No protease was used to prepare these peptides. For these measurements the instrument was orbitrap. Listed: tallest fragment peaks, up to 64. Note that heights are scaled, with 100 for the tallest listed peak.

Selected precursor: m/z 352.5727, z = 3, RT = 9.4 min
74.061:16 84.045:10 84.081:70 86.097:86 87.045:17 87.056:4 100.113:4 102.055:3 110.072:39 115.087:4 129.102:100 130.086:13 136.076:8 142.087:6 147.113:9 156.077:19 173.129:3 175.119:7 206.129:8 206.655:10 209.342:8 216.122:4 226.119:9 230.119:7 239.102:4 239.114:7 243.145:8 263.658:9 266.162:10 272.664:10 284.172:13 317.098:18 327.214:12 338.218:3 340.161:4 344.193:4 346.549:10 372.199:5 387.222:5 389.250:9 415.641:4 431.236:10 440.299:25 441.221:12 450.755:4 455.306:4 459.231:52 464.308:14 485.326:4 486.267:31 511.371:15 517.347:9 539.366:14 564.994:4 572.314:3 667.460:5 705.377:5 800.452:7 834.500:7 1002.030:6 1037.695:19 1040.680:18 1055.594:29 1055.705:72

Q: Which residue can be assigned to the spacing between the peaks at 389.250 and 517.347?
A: A difference of 128.097 is observed; it matches lysine (K), residue mass 128.095.

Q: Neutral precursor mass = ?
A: 1054.696 Da, i.e. (m/z − 1.00728) × 3.

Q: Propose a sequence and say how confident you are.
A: GRILVKNKK
Estimated confidence: very high

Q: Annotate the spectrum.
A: {"74.061": "y1^2", "84.081": "immonium K-NH3", "86.097": "immonium L/I", "87.056": "immonium N", "129.102": "y1-H2O", "130.086": "y1-NH3", "147.113": "y1", "327.214": "b3", "389.250": "y3", "440.299": "b4", "455.306": "b8^2", "511.371": "a5", "517.347": "y4", "539.366": "b5", "667.460": "b6", "1055.705": "prec"}

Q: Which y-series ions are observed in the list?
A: y1, y3 and y4.